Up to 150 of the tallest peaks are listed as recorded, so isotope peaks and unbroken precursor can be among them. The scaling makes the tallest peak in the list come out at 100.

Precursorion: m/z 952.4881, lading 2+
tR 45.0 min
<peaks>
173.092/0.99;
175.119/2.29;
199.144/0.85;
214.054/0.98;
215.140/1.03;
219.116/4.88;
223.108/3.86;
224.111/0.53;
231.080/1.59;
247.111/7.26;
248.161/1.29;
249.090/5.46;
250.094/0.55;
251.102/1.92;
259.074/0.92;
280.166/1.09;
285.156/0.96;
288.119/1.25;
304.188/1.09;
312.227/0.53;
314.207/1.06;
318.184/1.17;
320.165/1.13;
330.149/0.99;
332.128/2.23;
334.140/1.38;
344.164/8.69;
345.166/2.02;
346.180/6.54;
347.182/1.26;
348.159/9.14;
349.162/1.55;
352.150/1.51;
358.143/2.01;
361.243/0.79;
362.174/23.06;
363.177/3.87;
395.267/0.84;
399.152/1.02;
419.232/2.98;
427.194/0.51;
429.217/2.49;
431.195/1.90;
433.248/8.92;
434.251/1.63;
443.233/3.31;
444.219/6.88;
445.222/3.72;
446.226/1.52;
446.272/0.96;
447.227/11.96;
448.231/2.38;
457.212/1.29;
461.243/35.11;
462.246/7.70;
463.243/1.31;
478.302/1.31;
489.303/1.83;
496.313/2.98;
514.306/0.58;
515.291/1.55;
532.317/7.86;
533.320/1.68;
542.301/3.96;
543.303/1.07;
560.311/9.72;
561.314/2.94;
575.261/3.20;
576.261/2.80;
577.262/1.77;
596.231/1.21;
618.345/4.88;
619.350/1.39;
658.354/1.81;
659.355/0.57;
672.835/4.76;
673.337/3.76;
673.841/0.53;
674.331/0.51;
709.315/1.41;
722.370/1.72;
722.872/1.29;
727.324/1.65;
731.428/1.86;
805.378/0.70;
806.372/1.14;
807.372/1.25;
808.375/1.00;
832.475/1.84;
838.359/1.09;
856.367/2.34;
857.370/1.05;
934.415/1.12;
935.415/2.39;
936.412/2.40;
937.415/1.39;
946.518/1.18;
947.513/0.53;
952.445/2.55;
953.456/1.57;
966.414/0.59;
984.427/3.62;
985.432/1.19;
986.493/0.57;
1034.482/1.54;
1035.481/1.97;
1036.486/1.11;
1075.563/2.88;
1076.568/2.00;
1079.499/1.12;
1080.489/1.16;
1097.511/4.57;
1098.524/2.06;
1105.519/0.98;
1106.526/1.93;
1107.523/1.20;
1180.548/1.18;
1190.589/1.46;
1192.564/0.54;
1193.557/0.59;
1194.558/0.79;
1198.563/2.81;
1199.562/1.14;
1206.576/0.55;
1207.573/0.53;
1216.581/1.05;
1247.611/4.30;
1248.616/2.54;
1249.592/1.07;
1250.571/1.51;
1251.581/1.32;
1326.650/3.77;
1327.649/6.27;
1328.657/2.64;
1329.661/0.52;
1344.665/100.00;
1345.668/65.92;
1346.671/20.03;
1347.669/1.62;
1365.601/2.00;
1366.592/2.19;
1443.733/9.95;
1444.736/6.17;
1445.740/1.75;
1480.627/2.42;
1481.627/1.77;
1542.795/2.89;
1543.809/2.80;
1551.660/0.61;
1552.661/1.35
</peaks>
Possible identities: {"ITM(+15.99)VVPGDENTIEQLTK": 0.99}
Modified residues: oxidation on M3; Molecular formula: C81H138N20O30S; Matched intensity: 76%; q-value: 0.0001; Precursor neutral mass: 1902.962 Da; Stretches of unproven order: I1-T2, T16-K17
Peak labels:
199.144 → VV internal
215.140 → b2
219.116 → M(+15.99)V-CO internal
231.080 → TM(+15.99)-H2O internal
247.111 → M(+15.99)V internal
248.161 → y2
249.090 → TM(+15.99) internal
250.094 → TM(+15.99) internal isotope
330.149 → TM(+15.99)V-H2O internal
344.164 → b3-H2O
345.166 → b3-H2O isotope
346.180 → M(+15.99)VV internal
347.182 → M(+15.99)VV internal isotope
348.159 → TM(+15.99)V internal
349.162 → TM(+15.99)V internal isotope
361.243 → y3
362.174 → b3
363.177 → b3 isotope
399.152 → PGDE internal
433.248 → a4
434.251 → a4 isotope
443.233 → b4-H2O
447.227 → TM(+15.99)VV internal
448.231 → TM(+15.99)VV internal isotope
461.243 → b4
462.246 → b4 isotope
489.303 → y4
496.313 → b5-CH4SO
532.317 → a5
533.320 → a5 isotope
542.301 → b5-H2O
543.303 → b5-H2O isotope
560.311 → b5
561.314 → b5 isotope
618.345 → y5
619.350 → y5 isotope
672.835 → y12++
673.337 → y12++ isotope
673.841 → y12++ 2nd isotope
722.370 → y13++
722.872 → y13++ isotope
731.428 → y6
832.475 → y7
946.518 → y8
1075.563 → y9
1076.568 → y9 isotope
1190.589 → y10
1247.611 → y11
1248.616 → y11 isotope
1326.650 → y12-H2O
1327.649 → y12-NH3
1328.657 → y12-NH3 isotope
1329.661 → y12-NH3 2nd isotope
1344.665 → y12
1345.668 → y12 isotope
1346.671 → y12 2nd isotope
1347.669 → y12 3rd isotope
1443.733 → y13
1444.736 → y13 isotope
1445.740 → y13 2nd isotope
1542.795 → y14
1543.809 → y14 isotope
Looks chimeric with: SYTADDGSAVEMVMPGDR, charge 2, m/z 950.91; its peaks: y1 175.119, b2 251.102, b3 352.150, y4 444.219, y5 575.261, y6 674.331, y8 934.415

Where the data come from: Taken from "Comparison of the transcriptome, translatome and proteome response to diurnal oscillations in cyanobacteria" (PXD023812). The sample comes from Synechocystis sp. PCC 6803 substr. GT-I. Conditions of this sample: strain: PCC 6803 substrain GT-I; material: cells; medium: BG-11; setting: turbidostat photobioreactor, artificial day-night light regime, 7% CO2. enzyme=trypsin. Acquisition details: instrument Q Exactive HF, fragmentation HCD.